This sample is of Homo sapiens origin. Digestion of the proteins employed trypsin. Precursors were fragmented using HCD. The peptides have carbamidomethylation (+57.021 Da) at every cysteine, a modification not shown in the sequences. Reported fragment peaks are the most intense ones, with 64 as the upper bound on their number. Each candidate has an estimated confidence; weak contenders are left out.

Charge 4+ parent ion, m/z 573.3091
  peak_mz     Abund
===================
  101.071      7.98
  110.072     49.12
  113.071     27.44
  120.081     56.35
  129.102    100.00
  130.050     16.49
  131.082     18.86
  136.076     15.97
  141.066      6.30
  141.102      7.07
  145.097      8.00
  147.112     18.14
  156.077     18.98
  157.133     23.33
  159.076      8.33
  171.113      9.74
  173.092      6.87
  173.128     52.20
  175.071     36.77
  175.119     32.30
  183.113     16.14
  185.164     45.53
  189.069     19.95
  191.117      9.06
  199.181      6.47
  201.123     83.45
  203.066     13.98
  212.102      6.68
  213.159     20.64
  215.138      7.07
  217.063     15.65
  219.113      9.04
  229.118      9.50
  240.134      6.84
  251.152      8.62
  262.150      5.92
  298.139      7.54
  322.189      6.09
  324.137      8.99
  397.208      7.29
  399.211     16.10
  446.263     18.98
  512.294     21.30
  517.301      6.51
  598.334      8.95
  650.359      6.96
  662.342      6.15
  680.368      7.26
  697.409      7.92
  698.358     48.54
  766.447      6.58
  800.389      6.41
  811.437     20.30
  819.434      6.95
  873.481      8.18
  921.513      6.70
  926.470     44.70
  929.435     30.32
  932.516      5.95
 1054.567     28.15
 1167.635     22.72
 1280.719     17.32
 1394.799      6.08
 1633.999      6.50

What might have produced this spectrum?
DSLGTAGSAHLIIKDLGEIHSR
Chance of being right: 99%
Could also be: nothing close

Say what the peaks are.
y1 at 175.119 | y2 at 262.150 | y3 at 399.211 | y4 at 512.294 | y6 at 698.358 | y7 at 811.437 | y8 at 926.470 | y9 at 1054.567 | y10 at 1167.635 | y11 at 1280.719 | y12 2+ at 697.409 | y16 2+ at 873.481 | b2 at 203.066 | b3-H2O at 298.139 | a2 at 175.071 | int(AHL) at 322.189 | immonium H at 110.072

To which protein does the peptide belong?
Biogenesis of lysosome-related organelles complex 1 subunit 5 (BLOC1S5, Q8TDH9), residues 24 to 45.

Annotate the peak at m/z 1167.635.
Peak at m/z 1167.635, assigned y10: the last 10 residues (IKDLGEIHSR), charge 1+.